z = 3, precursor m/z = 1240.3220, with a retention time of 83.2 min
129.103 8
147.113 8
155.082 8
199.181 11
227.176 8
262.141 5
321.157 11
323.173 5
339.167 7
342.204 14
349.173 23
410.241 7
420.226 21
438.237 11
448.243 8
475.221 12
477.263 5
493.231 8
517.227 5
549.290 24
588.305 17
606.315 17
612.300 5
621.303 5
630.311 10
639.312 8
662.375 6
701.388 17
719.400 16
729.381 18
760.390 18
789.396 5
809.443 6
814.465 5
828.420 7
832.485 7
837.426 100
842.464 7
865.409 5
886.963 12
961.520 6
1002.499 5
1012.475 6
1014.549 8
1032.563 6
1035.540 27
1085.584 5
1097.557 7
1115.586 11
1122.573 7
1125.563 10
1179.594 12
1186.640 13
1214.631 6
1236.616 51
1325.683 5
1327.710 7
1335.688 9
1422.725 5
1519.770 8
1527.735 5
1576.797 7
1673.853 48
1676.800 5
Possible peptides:
1. ILDYTIIEATAIKEDGSIVPGPSVGGSPEFITVSDK - 0.99
Formula: C167H268N38O57
Error: +5.4 ppm
Backbone bonds with an ion: 24 of 35
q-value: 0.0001
Protein: Acetyl-CoA hydrolase (ACH1, P32316)
Protein positions: 139-174
Organism: Saccharomyces cerevisiae
Precursor neutral mass: 3717.944 Da
Residues whose order the peaks leave open: Y4-T5, T10-I18, P28-E29
Matched peaks:
129.10	y1-H2O
147.11	y1
155.08	internal PG
199.18	a2
227.18	b2
262.14	y2
339.17	internal PGPS
342.20	b3
349.17	y3
438.24	internal PGPSV
448.24	y4
493.23	internal LDYT
549.29	y5
588.31	b5-H2O
606.32	b5
662.38	y6
701.39	b6-H2O
719.40	b6
760.39	y15++
809.44	y7
828.42	y17-H2O++
832.49	b7
837.43	y17++
886.96	y18++
961.52	b8
1014.55	b9-H2O
1032.56	b9
1035.54	y9
1122.57	y10
1179.59	y11
1186.64	b11-H2O
1236.62	y12
1335.69	y13
1422.73	y14
1519.77	y15
1576.80	y16
1673.85	y17

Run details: Organism of origin: Saccharomyces cerevisiae. Conditions of this sample: material: mitochondria; genotype: fmp40 deletion; method: Orbitrap Exploris 480, DDA positive mode. Digest: trypsin. Ion dissociation was performed by HCD.